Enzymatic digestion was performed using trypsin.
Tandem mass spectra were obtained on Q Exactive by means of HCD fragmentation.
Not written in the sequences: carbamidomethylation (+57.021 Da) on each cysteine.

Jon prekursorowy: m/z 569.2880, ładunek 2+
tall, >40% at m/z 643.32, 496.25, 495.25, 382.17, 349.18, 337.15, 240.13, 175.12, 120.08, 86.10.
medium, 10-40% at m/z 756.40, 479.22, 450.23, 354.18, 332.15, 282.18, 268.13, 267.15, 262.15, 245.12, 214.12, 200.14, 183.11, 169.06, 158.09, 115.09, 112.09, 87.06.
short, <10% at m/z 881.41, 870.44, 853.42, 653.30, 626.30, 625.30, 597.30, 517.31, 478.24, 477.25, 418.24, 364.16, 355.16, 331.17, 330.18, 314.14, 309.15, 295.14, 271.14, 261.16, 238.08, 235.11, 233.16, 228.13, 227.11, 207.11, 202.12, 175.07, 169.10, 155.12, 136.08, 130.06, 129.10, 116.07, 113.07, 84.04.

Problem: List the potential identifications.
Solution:
1. [-17.0265]-QGVNLFFSSR (99%)

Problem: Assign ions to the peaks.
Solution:
84.04	a1
86.10	imm(L/I)
87.06	imm(N)
112.09	imm(R-NH3)
120.08	imm(F)
158.09	y1-NH3
169.06	b2
175.07	int SS
175.12	y1
200.14	int NL-CO
207.11	int FS-CO
214.12	int VN
228.13	int NL
233.16	int LF-CO
235.11	int FS
240.13	a3
245.12	y2-NH3
261.16	int LF
262.15	y2
267.15	int FF-CO
268.13	b3
271.14	int GVN
295.14	int FF
331.17	y3-H2O
332.15	y3-NH3
349.18	y3
354.18	a4
364.16	b4-H2O
382.17	b4
477.25	b5-H2O
478.24	y4-H2O
479.22	y4-NH3
495.25	b5
496.25	y4
626.30	y5-NH3
643.32	y5
756.40	y6
853.42	y7-NH3
870.44	y7

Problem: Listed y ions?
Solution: y1, y2, y3, y4, y5, y6 and y7.

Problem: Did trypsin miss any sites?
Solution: None present.